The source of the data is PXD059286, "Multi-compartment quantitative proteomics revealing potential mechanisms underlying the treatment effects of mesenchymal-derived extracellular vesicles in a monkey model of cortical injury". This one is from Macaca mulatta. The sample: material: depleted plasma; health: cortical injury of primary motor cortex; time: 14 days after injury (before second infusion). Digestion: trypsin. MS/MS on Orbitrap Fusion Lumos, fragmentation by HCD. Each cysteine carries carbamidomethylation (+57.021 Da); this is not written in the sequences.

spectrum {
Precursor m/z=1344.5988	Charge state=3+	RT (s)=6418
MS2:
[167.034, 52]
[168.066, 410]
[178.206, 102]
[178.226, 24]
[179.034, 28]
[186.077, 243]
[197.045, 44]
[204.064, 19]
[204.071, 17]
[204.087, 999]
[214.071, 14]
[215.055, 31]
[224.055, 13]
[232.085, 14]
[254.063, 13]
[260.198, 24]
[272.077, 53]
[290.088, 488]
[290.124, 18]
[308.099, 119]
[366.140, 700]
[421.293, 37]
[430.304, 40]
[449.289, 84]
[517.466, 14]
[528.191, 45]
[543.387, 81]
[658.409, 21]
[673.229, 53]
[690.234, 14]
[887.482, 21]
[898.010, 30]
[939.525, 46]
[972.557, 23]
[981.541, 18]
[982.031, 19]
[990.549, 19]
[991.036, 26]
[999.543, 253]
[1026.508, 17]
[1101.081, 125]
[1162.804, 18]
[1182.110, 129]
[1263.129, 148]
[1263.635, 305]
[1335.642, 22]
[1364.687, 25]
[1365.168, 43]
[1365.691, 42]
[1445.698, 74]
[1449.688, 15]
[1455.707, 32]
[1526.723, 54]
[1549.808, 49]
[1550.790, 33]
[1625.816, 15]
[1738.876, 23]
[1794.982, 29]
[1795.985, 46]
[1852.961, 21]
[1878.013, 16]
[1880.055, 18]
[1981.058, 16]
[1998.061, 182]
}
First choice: VVLHPN(+2236.76)YSQVDIGLIK
P(correct): 90%
PTMs: an N-glycan of composition HexNAc4Hex5NeuGc2 on N6
Chemical formula: C167H271N27O86
Theoretical neutral mass: 4030.7662 Da
Precursor error: +2.1 ppm
Bond coverage: 6 of 15
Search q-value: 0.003
Measured neutral mass: 4030.775 Da
Peak annotations: 168.066 (HexNAc-2H2O), 186.077 (HexNAc-H2O), 204.087 (HexNAc), 260.198 (y2), 290.088 (NeuGc-H2O), 308.099 (NeuGc), 366.140 (HexHexNAc), 421.293 (a4), 430.304 (y4), 449.289 (b4), 528.191 (Hex2HexNAc), 543.387 (y5), 658.409 (y6), 898.010 (Y0 2+), 972.557 (y9), 999.543 (Y1 2+), 1101.081 (Y2 2+), 1182.110 (Y3 2+), 1263.129 (Y4 2+), 1263.635 (Y4 2+ isotope), 1365.691 (b12), 1794.982 (Y0), 1795.985 (Y0 isotope), 1998.061 (Y1)